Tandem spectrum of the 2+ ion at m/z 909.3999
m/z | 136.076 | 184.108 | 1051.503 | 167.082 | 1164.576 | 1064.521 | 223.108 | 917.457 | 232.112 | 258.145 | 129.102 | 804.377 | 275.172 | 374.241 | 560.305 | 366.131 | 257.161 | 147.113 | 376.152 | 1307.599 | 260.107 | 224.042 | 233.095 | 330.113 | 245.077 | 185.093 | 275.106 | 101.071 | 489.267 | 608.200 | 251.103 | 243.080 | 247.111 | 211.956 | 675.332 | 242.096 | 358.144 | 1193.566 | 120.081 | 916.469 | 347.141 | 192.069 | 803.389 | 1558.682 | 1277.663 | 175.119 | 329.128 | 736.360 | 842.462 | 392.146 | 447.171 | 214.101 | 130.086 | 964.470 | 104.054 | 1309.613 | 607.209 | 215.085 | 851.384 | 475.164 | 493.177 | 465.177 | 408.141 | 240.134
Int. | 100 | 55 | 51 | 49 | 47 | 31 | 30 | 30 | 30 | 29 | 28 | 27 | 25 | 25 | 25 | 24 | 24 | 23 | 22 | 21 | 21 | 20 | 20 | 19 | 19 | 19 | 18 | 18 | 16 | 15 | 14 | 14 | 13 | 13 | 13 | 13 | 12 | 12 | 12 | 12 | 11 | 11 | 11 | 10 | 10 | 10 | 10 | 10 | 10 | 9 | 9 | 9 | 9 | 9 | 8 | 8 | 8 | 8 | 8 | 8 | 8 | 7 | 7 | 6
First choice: QMSYDEFLEN[Deamidated]ADVQK [firm, 99%]
Mods: deamidation on N10; Formula: C78H116N18O30S; Error: +1.5 ppm; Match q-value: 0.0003; Species: Bacillus subtilis; Measured neutral mass: 1816.785 Da
Explained peaks:
147.113: y(1)
275.172: y(2)
374.241: y(3)
489.267: y(4)
560.305: y(5)
675.332: y(6)
804.377: y(7)
917.457: y(8)
1064.521: y(9)
1193.566: y(10)
1558.682: y(13)
260.107: b(2)
347.141: b(3)
129.102: y(1)-H2O
130.086: y(1)-NH3
257.161: y(2)-H2O
258.145: y(2)-NH3
242.096: b(2)-H2O
243.080: b(2)-NH3
329.128: b(3)-H2O
330.113: b(3)-NH3
493.177: b(4)-NH3
608.200: b(5)-NH3
101.071: a(1)
232.112: a(2)
223.108: internal-SY-CO
233.095: internal-SY-H2O
245.077: internal-DE
251.103: internal-SY
366.131: internal-SYD
392.146: internal-DEF
408.141: internal-YDE
104.054: Imm-M
120.081: Imm-F
136.076: Imm-Y

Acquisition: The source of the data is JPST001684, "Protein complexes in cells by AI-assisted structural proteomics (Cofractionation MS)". Sampled organism(s): Bacillus subtilis subsp. subtilis str. 168. Sample details: strain: 168. The digestion used trypsin. Instrument used: Q Exactive.